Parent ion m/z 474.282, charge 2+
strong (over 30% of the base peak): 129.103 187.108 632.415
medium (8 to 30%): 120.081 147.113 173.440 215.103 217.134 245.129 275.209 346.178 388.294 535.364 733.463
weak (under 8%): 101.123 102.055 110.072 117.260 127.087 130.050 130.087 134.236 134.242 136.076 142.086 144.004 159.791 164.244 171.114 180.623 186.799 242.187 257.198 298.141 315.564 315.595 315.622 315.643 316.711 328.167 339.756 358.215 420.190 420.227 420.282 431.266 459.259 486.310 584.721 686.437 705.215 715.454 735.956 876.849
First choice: DVTPFIKK (0.99)
Modifications: none | Molecular formula: C45H74N10O12 | Monoisotopic mass: 946.5488 Da | Backbone bonds with an ion: 6 of 7 | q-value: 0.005 | Taxon: Homo sapiens | Observed mass: 946.549 Da
Peaks accounted for:
147.113,y1
275.209,y2
388.294,y3
535.364,y4
632.415,y5
316.711,y5^2+
733.463,y6
215.103,b2
129.103,y1-H2O
130.087,y1-NH3
257.198,y2-H2O
715.454,y6-H2O
298.141,b3-H2O
187.108,a2
217.134,internal PF-CO
242.187,internal IK
245.129,internal PF
328.167,internal TPF-H2O
346.178,internal TPF
358.215,internal PFI
459.259,internal TPFI
486.310,internal PFIK
120.081,immonium F

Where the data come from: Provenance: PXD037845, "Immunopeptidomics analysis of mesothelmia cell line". The material is from Homo sapiens. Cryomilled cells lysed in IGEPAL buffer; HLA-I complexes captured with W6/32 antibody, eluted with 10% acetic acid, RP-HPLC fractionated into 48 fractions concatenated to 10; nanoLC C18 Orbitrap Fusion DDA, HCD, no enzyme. No digest: the peptides were measured without adding a protease. Tandem mass spectra were obtained on Orbitrap Fusion.